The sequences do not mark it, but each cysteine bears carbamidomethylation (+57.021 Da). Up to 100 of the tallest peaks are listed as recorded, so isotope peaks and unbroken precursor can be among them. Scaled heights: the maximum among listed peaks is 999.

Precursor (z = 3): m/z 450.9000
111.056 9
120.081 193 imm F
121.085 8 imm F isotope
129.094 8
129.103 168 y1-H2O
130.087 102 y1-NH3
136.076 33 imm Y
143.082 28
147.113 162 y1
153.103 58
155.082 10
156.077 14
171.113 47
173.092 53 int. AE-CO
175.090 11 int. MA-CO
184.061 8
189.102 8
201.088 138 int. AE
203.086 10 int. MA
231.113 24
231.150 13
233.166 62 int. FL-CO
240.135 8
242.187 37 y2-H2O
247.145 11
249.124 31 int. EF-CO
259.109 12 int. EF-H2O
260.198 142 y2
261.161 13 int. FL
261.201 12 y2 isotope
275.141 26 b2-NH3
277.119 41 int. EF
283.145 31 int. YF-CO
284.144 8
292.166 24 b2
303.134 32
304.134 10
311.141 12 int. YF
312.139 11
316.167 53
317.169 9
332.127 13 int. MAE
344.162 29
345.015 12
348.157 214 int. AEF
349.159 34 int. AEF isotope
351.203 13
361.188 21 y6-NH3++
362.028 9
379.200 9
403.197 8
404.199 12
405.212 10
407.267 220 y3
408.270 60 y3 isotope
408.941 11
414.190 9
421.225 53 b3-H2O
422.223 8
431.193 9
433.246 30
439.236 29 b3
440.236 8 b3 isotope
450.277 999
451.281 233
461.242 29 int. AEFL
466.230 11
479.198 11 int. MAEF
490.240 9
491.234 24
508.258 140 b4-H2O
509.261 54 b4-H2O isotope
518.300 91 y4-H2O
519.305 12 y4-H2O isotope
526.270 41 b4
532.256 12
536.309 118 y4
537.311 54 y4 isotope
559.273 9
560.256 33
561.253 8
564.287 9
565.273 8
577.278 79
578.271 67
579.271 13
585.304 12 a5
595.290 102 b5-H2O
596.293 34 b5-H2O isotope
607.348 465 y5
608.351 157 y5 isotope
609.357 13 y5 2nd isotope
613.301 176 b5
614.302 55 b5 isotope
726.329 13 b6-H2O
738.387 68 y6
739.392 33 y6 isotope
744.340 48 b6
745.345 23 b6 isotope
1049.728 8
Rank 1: KYFSSMAEFLK
Estimated confidence: 0.99
Monoisotopic mass: 1349.6690 Da; Precursor error: +6.8 ppm; Cleavages seen: 9 of 10; Source protein: U4/U6 small nuclear ribonucleoprotein Prp31 (PRPF31, Q8WWY3); Location: 478-488; Protein's organism: Homo sapiens; Observed mass: 1349.678 Da; Order not fixed by the main ion series: K1-Y2

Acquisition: In terms of species, the sample is from Homo sapiens. Note that fragmentation was by HCD.